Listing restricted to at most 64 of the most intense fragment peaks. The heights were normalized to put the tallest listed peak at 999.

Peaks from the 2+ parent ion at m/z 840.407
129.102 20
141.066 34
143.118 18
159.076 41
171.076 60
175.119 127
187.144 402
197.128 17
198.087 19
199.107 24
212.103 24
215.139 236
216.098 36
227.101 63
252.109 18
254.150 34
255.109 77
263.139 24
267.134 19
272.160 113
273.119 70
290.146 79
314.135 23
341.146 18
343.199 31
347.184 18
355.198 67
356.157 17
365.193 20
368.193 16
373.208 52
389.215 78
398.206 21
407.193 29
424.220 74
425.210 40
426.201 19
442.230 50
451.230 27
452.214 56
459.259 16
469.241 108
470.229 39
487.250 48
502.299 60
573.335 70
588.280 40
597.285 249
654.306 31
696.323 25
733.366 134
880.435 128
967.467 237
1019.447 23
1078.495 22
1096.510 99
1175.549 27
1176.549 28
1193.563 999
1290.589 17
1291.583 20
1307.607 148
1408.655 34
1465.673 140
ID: TLGTNPESFC[Carbamidomethyl]ALVDR
Confidence in the match: confident, 99%
Theoretical neutral mass: 1678.7985 Da
Intensity explained: 86%
Bond coverage: 13 of 14
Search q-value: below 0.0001
Protein match: Virulence plasmid A protein (GPY51_13260, A0A6L9JSS2)
Residues: 552-566
Taxon: Photorhabdus laumondii
Order taken from the database: T1-L2
Annotation: 141.066 = int GT-H2O, 159.076 = int GT, 175.119 = y_1, 187.144 = a_2, 197.128 = b_2-H2O, 198.087 = int TN-H2O, 199.107 = int PE-CO, 212.103 = int NP, 215.139 = b_2, 216.098 = int TN, 227.101 = int PE, 254.150 = b_3-H2O, 272.160 = b_3, 273.119 = y_2-NH3, 290.146 = y_2, 314.135 = int PES, 341.146 = int NPE, 355.198 = b_4-H2O, 373.208 = b_4, 389.215 = y_3, 459.259 = a_5, 469.241 = b_5-H2O, 470.229 = b_5-NH3, 487.250 = b_5, 502.299 = y_4, 573.335 = y_5, 588.280 = y_10-H2O++, 597.285 = y_10++, 654.306 = y_11++, 696.323 = b_7-NH3, 733.366 = y_6, 880.435 = y_7, 967.467 = y_8, 1078.495 = y_9-H2O, 1096.510 = y_9, 1175.549 = y_10-H2O, 1176.549 = y_10-H2O iso1, 1193.563 = y_10, 1290.589 = y_11-NH3, 1291.583 = y_11-NH3 iso1, 1307.607 = y_11, 1408.655 = y_12, 1465.673 = y_13

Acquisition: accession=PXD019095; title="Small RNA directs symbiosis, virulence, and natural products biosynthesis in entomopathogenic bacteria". The sample under study is from Photorhabdus laumondii. Cell pellets lysed in deoxycholate buffer, reduced with TCEP, alkylated with chloroacetamide, trypsin digested, desalted on C18 spin columns; nanoLC C18 30 min gradient on Q Exactive Plus, label-free quantification. The digesting enzyme was trypsin.